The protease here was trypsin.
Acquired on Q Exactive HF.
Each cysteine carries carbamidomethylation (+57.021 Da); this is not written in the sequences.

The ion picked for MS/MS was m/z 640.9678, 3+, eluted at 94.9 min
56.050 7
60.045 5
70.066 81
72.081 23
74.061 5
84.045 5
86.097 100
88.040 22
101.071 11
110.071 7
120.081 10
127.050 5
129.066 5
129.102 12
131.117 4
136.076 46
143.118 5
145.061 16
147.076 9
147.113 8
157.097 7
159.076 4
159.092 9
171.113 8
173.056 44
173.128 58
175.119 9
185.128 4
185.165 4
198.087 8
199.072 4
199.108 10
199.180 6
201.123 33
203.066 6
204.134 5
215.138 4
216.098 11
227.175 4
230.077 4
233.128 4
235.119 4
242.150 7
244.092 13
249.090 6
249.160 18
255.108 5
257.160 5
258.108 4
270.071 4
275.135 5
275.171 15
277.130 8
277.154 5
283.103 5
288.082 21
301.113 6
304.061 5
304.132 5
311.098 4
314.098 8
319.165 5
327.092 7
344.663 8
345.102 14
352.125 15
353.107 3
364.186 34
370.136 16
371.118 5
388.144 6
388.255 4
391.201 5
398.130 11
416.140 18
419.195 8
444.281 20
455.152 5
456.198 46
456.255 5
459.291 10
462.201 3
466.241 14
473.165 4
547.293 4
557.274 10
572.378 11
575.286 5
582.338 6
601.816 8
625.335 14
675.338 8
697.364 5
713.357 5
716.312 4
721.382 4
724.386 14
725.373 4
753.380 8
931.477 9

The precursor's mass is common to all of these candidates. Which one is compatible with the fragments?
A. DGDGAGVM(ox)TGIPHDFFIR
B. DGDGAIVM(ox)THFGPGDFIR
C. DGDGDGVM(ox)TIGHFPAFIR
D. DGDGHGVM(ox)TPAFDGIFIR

The peptide is DGDGAGVM(ox)TGIPHDFFIR (A). The b and y ions that match come to 13 for A, 6 for B, 4 for C and 4 for D.

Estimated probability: 99%
Peaks accounted for:
175.119 y1
582.338 y4
697.364 y5
931.477 y7
466.241 y7++
601.816 y10++
675.338 y11++
753.380 y13++
173.056 b2
288.082 b3
345.102 b4
416.140 b5
473.165 b6
721.382 y13-CH4SO++
270.071 b3-H2O
327.092 b4-H2O
398.130 b5-H2O
455.152 b6-H2O
88.040 a1
145.061 a2
388.144 a5
230.077 internal GDG
244.092 internal DGA
301.113 internal GDGA
304.132 internal GVM(ox)
419.195 internal M(ox)TGI
70.066 Imm-P
72.081 Imm-V
74.061 Imm-T
86.097 Imm-L/I
110.071 Imm-H
120.081 Imm-F